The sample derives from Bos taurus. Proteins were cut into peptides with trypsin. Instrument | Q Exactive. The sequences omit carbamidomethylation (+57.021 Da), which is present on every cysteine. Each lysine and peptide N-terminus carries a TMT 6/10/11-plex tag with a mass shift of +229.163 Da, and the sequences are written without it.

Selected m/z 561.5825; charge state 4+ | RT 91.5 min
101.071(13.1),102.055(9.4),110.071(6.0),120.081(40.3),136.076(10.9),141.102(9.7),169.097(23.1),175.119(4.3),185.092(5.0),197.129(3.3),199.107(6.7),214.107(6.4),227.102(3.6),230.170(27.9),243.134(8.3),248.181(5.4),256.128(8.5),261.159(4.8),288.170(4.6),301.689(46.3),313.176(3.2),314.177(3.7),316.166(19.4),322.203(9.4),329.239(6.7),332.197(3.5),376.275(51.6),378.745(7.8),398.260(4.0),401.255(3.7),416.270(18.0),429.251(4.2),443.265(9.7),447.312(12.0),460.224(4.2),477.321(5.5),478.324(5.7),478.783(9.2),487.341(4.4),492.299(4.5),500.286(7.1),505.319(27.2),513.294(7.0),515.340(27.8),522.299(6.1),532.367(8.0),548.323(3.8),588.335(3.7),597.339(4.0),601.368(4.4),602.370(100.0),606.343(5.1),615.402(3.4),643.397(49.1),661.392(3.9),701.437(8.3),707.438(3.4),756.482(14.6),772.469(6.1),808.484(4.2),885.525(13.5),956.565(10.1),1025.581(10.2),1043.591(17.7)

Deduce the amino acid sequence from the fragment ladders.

The precursor ion (m/z 561.5825, charge 4+) has a neutral mass of 2242.301 Da.

y series (read from the C-terminus; start 19.018, water plus a proton):
y1 376.275: +357.257 = K(+229.16)
y2 505.319: +129.044 = E
y3 602.370: +97.051 = P
y4 701.437: +99.067 = V
y5 772.469: +71.032 = A
Taking the last y ion from MH+ leaves 1470.84 = an open gap

Beginning at a proton (1.007), read the b ions from the N-terminus:
b1 329.239: +328.232 = V with the terminal +229.16
b2 416.270: +87.031 = S
b3 515.340: +99.070 = V
b4 643.397: +128.057 = Q
b5 756.482: +113.085 = L/I
b6 885.525: +129.043 = E
b7 956.565: +71.040 = A
b8 1043.591: +87.026 = S

Joining the ladders at b 1043.591 and y 772.469: 428.26 = an open gap

Sequence with mass gaps: VSVQLEAS[428.26]AVPEK. Any L could be I.

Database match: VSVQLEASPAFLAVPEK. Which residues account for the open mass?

PAFL accounts for the 428.26 gap (calc. 428.242).
Its calculated mass is 2242.298 Da, and the precursor gives 2242.301.

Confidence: 99%
Assigned peaks:
m/z 602.370: y3
m/z 376.275: y1
m/z 643.397: b4
m/z 301.689: y3(2+)
m/z 120.081: F immonium
m/z 230.170: cleaved tag
m/z 515.340: b3
m/z 505.319: y2
m/z 169.097: internal PA
m/z 316.166: internal PAF
m/z 416.270: b2
m/z 1043.591: b8
m/z 756.482: b5
m/z 885.525: b6
m/z 101.071: Q immonium
m/z 1025.581: b8-H2O
m/z 956.565: b7
m/z 141.102: internal PA-CO
m/z 102.055: E immonium
m/z 256.128: internal ASP
m/z 243.134: internal LE
m/z 701.437: y4
m/z 500.286: internal PAFLA
m/z 199.107: internal PE-CO
m/z 329.239: b1
m/z 772.469: y5
m/z 185.092: internal SP
m/z 261.159: internal FL
m/z 487.341: a3
m/z 429.251: internal PAFL
m/z 398.260: b2-H2O
m/z 227.102: internal PE
m/z 332.197: internal AFL
m/z 615.402: a4
m/z 197.129: internal VP